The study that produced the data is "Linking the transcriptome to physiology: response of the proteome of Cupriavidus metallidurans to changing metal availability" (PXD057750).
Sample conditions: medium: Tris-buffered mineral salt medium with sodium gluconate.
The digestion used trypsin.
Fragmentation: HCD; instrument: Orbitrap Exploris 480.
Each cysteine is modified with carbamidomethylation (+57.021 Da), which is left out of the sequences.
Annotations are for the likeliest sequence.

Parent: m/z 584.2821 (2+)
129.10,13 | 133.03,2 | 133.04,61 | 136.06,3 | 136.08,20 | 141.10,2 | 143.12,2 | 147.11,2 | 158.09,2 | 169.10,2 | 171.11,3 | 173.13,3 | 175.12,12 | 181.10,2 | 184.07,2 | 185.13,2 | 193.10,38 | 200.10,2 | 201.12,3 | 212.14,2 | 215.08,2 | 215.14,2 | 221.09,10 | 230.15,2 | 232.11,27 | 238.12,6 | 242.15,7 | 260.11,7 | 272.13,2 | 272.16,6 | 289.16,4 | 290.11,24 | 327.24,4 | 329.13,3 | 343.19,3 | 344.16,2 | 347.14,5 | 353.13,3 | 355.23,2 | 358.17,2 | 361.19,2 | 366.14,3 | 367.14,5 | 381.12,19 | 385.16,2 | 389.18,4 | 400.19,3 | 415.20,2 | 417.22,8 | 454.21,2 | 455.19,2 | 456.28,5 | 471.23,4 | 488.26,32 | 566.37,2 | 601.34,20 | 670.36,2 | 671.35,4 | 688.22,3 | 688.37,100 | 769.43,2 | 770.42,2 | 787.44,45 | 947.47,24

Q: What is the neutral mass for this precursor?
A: The calculation (m/z − 1.00728) × 2 returns 1166.550 Da.

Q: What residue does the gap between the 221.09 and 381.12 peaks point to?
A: Observed difference: 160.03. Matching residue: cysteine (C) with carbamidomethylation. Residue mass: 160.03.

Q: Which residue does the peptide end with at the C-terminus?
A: Arginine (R).

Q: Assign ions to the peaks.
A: 133.04: imm C(cam); 136.08: imm Y; 158.09: y1-17; 173.13: internal-SI-28; 175.12: y1; 185.13: internal-IA; 193.10: a2; 200.10: internal-AQ; 201.12: internal-SI; 221.09: b2; 232.11: internal-CV-28; 260.11: internal-CV; 289.16: y2; 329.13: internal-CVS-18; 347.14: internal-CVS; 353.13: a3; 381.12: b3; 400.19: y3-17; 417.22: y3; 471.23: y4-17; 488.26: y4; 601.34: y5; 688.37: y6; 769.43: y7-18; 770.42: y7-17; 787.44: y7; 947.47: y8

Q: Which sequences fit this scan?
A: GYCVSIAQNR (confident, 99%)

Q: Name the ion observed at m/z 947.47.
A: m/z 947.47, ion y8, the last 8 residues (CVSIAQNR), charge 1+.

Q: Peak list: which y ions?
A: y1, y2, y3, y4, y5, y6, y7 and y8.

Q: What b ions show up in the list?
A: b2 and b3.